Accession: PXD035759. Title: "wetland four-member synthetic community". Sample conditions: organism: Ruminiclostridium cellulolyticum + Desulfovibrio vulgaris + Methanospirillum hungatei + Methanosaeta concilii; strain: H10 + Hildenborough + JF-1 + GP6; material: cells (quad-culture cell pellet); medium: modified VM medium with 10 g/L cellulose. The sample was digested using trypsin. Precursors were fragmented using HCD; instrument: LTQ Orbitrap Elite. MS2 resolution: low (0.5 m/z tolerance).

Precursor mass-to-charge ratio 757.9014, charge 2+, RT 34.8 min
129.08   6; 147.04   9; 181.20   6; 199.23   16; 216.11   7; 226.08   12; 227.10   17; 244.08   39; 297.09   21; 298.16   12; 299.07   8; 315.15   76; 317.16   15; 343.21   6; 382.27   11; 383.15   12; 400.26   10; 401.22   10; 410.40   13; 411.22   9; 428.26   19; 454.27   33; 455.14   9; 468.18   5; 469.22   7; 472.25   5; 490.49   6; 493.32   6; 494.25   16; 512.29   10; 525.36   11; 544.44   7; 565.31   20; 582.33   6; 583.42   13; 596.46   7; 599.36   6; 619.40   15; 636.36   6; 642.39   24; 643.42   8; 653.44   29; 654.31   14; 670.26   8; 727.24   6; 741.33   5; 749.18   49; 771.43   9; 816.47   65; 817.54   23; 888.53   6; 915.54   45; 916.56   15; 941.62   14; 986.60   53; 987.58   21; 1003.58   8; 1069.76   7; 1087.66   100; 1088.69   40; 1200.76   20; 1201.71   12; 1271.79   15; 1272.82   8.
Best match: QDAITAVYGAAHGIK
Probability correct: 99%
Formula: C67H107N19O21
Monoisotopic mass: 1513.7889 Da
Error: -0.4 ppm
Bond coverage: 12 of 14
Protein's organism: Ruminiclostridium cellulolyticum
Annotation: 147.04 -> y_1; 317.16 -> y_3; 454.27 -> y_4; 525.36 -> y_5; 596.46 -> y_6; 653.44 -> y_7; 816.47 -> y_8; 915.54 -> y_9; 986.60 -> y_10; 1087.66 -> y_11; 544.44 -> y_11 2+; 1200.76 -> y_12; 1271.79 -> y_13; 244.08 -> b_2; 315.15 -> b_3; 428.26 -> b_4; 129.08 -> y_1-H2O; 1069.76 -> y_11-H2O; 226.08 -> b_2-H2O; 227.10 -> b_2-NH3; 297.09 -> b_3-H2O; 512.29 -> b_5-NH3; 582.33 -> b_6-H2O; 583.42 -> b_6-NH3; 216.11 -> a_2; 400.26 -> a_4; 749.18 -> prec-H2O 2+; 455.14 -> y_4 M+1; 654.31 -> y_7 M+1; 817.54 -> y_8 M+1; 916.56 -> y_9 M+1; 987.58 -> y_10 M+1; 1088.69 -> y_11 M+1; 1201.71 -> y_12 M+1; 1272.82 -> y_13 M+1